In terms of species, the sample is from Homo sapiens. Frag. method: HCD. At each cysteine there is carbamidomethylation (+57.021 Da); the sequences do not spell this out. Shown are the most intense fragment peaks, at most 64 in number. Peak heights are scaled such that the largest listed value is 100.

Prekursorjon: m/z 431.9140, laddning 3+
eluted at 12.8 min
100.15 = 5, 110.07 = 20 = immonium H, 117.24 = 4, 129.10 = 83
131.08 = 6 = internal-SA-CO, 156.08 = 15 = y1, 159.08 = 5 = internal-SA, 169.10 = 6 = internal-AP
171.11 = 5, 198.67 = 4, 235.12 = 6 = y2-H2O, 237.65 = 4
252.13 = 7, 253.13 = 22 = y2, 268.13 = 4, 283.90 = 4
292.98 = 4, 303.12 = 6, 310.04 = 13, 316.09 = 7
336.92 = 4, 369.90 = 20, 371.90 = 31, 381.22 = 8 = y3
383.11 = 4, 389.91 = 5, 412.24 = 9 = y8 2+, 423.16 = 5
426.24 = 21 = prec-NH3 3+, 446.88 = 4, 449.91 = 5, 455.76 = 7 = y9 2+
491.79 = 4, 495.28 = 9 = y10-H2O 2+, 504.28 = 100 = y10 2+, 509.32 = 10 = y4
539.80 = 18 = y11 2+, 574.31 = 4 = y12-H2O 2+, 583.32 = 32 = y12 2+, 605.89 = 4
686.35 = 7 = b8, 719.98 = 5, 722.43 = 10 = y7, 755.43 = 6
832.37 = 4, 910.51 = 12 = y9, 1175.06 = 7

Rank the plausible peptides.
#1 KSAPSTGGVKKPH: 0.99

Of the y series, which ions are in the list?
y1, y2, y3, y4, y7, y8, y9, y10, y11 and y12.